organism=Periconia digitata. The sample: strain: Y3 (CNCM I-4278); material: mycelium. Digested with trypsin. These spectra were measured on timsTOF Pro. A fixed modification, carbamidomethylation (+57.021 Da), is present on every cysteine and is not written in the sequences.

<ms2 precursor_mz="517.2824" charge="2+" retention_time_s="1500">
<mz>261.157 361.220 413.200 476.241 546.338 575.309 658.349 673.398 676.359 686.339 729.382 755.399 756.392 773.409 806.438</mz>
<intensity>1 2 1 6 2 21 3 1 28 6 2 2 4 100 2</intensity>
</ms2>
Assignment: LFTSNIPNK, 90%
PTMs: none; Theoretical neutral mass: 1032.5604 Da; Precursor mass error: -9.8 ppm; Share of listed intensity explained: 77%; Bond coverage: 3 of 8; From protein: LNS2/PITP domain-containing protein (PDIGIT_LOCUS13021, A0A9W4USB6); Protein positions: 228-236; Protein's organism: Periconia digitata; Observed mass: 1032.550 Da
Matched peaks:
| m/z | ion |
|---|---|
| 773.409 | b7 |
| 676.359 | b6 |
| 756.392 | b7-17 |
| 658.349 | b6-18 |
| 755.399 | b7-18 |
| 261.157 | b2 |